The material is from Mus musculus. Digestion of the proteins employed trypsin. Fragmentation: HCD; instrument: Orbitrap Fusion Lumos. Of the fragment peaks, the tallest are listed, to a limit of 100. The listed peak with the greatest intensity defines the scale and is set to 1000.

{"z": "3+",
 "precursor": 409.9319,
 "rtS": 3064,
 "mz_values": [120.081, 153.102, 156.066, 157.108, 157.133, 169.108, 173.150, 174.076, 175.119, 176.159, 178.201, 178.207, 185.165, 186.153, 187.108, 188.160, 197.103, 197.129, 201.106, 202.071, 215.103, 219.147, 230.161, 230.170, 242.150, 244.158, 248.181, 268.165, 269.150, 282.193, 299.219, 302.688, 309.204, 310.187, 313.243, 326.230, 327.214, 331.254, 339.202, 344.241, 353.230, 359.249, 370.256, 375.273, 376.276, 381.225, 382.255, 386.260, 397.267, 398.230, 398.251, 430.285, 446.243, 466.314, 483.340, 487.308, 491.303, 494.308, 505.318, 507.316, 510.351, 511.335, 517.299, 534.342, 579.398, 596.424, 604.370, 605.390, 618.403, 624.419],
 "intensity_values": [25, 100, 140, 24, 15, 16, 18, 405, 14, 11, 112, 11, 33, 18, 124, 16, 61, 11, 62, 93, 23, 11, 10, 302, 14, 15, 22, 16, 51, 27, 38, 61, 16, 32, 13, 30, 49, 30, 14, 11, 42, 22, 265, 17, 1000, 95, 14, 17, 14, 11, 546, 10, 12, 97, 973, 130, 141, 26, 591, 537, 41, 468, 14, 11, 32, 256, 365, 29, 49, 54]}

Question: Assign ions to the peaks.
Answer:
- y1 +K[TMT6plex], 376.276
- y2 +M, 507.316
- y3 +P, 604.370
- y3^2+, 302.688
- b3 +RGI, 327.214
- b4 +A, 398.251
- b5 +I, 511.335
- b6 +I, 624.419
- y1-17, 359.249
- b2-17, 197.103
- b3-18, 309.204
- b3-17, 310.187
- b4-17, 381.225
- b5-17, 494.308
- a3, 299.219
- a4, 370.256
- a5, 483.340
- a6, 596.424
- int(GIA), 242.150
- intact tag, 230.170

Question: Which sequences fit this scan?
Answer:
- RGIAIIPMK[TMT6plex] | 99%